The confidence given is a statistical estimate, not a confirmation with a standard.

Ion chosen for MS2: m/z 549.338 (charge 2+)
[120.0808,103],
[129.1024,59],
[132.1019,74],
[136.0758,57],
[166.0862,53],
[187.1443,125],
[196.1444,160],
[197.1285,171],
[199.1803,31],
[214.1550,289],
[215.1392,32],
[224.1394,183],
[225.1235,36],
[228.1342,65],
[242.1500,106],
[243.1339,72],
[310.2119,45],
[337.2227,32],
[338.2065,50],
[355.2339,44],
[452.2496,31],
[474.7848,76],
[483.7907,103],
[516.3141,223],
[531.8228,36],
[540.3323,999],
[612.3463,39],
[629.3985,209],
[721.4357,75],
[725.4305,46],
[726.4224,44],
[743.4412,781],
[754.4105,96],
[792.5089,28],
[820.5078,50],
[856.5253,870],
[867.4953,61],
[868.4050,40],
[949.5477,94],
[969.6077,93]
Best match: QLINIRVEL (confidence 99%)
Modified residues: none
Elemental formula: C49H88N14O14
Calculated monoisotopic mass: 1096.6604 Da
Backbone bonds with an ion: 6 of 8
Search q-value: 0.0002
Protein: Pleckstrin homology domain-containing family A member 6 (PLEKHA6, Q9Y2H5)
Species: Homo sapiens
Peak identities: 132.1019 is y1, 214.1550 is a2, 224.1394 is b2-18, 225.1235 is b2-17, 228.1342 is internal IN, 242.1500 is b2, 243.1339 is y2-18, 337.2227 is b3-18, 338.2065 is b3-17, 355.2339 is b3, 452.2496 is b4-17, 474.7848 is b8-18(2+), 483.7907 is b8(2+), 516.3141 is y4, 540.3323 is prec-18(2+), 629.3985 is y5, 721.4357 is b6-17, 725.4305 is y6-18, 743.4412 is y6, 820.5078 is b7-17, 856.5253 is y7, 949.5477 is b8-17, 969.6077 is y8

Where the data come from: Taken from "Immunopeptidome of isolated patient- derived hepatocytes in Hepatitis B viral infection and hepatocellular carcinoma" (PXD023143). Organism(s): Homo sapiens. No digest: the peptides were measured without adding a protease. Instrument used: Orbitrap Fusion Lumos. Fragmentation used: HCD.